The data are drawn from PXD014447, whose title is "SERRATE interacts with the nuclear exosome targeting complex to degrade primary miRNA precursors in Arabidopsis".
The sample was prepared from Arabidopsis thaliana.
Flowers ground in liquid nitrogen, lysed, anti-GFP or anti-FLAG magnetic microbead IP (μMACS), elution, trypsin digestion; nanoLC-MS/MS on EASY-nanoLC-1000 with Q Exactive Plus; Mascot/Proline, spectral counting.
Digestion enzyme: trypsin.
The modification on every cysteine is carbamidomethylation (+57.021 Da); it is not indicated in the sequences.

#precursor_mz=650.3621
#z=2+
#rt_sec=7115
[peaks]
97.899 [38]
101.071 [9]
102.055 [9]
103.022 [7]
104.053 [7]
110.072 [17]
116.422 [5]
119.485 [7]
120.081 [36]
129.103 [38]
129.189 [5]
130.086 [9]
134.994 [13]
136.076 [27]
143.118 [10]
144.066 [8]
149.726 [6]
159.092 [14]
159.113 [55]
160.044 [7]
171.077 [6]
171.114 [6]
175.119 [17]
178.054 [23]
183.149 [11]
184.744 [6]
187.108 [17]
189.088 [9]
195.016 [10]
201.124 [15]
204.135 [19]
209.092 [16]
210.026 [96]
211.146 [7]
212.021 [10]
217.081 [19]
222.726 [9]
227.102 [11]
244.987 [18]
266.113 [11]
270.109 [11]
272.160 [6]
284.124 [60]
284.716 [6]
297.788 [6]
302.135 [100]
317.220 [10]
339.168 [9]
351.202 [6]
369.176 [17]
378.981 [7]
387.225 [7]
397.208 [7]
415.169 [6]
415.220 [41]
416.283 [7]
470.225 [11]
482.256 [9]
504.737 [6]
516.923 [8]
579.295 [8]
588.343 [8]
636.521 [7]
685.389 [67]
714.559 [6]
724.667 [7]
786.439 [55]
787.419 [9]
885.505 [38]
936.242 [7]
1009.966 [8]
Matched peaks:
- 204.135: y2
- 317.220: y3
- 588.343: y6
- 685.389: y7
- 786.439: y8
- 885.505: y9
- 144.066: b1
- 302.135: b3
- 415.220: b4
- 129.103: y1-H2O
- 130.086: y1-NH3
- 187.108: y2-NH3
- 227.102: b2-H2O
- 284.124: b3-H2O
- 397.208: b4-H2O
- 387.225: a4
- 270.109: int(PGD)
- 272.160: int(TGL)
- 369.176: int(PGDV)
Hits:
  [Acetyl]-TTGLVTPGDVIGK | near certain, 99%
Calculated monoisotopic mass: 1298.7082 Da; Explained intensity: 43%; Residues whose order the peaks leave open: T2-G3, G8-V10, G12-K13